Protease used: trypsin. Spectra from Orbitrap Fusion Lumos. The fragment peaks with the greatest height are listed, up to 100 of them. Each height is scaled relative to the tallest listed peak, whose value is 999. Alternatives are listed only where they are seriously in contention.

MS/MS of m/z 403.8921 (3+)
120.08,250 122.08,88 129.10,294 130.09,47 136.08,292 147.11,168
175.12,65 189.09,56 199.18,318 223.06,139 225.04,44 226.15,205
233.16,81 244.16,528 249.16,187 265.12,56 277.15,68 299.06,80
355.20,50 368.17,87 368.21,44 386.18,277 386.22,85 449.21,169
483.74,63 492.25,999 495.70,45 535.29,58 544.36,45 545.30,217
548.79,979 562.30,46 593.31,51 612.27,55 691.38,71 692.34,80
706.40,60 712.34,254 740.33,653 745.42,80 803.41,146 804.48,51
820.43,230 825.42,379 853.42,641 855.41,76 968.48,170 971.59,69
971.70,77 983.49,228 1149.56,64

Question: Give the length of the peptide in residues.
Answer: The peptide is 9 residues long.

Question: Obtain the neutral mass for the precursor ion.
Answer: The value is 1208.654 Da, the product of (m/z − 1.00728) and 3.

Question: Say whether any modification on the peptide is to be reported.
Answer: Modifications to report: none.

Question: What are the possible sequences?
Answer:
1. ILYERYQPK, very high

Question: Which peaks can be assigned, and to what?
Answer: 129.10 -> y1-H2O; 130.09 -> y1-NH3; 136.08 -> Y immonium; 147.11 -> y1; 199.18 -> a2; 226.15 -> y2-H2O; 244.16 -> y2; 249.16 -> internal LY-CO; 277.15 -> internal LY; 355.20 -> y3-NH3; 449.21 -> internal YER; 483.74 -> y7-NH3++; 492.25 -> y7++; 535.29 -> y4; 548.79 -> y8++; 562.30 -> internal LYER; 612.27 -> internal YERY; 691.38 -> y5; 803.41 -> y6-NH3; 820.43 -> y6; 983.49 -> y7